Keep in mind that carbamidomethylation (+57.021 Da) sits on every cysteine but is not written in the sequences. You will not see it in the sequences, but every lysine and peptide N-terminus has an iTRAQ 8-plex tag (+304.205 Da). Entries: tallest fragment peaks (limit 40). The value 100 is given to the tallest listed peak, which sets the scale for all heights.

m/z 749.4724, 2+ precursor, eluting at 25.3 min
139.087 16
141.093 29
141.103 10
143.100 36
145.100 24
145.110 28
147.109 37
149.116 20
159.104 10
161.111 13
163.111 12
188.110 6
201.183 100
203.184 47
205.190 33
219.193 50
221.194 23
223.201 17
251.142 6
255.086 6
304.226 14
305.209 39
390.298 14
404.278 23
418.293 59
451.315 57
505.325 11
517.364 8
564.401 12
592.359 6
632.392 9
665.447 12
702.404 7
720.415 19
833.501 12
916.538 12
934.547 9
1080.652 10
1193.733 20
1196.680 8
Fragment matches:
| m/z | ion |
|---|---|
| 305.209 | intact tag |
| 390.298 | a1 |
| 418.293 | b1 |
| 451.315 | y1 |
| 505.325 | b2 |
| 564.401 | y2 |
| 592.359 | b3 |
| 665.447 | y3 |
| 702.404 | b4-18 |
| 720.415 | b4 |
| 833.501 | b5 |
| 916.538 | b6-18 |
| 934.547 | b6 |
| 1080.652 | y7 |
Peptide call: ISSQLTIK
Assignment confidence: confident
Alternatives: n/a
Mods: only the fixed ones | Molecular formula: C53[13C]14H120N16[15N]2O19 | Calculated monoisotopic mass: 1496.9388 Da | Explained intensity: 32% | Backbone bonds with an ion: 7 of 7 | Protein match: SnoaL-like domain-containing protein (MAE_07350, B0JQ98) | Residues: 25-32 | Taxon: Microcystis aeruginosa | Neutral mass: 1496.930 Da

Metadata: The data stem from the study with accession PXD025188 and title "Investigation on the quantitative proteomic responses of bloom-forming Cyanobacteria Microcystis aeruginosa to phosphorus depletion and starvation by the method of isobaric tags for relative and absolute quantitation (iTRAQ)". The sample comes from Microcystis aeruginosa. The sample: strain: FACHB-905; material: cells; medium: BG-11 with varied phosphorus; time: 7 days; mixed conditions: phosphorus 5.4 mg/L (2 replicates), 0.054 mg/L (3 replicates), 0 mg/L (3 replicates); fraction: SCX fraction 7. Proteins were subjected to digestion with trypsin. Acquisition details: instrument Q Exactive HF, fragmentation HCD.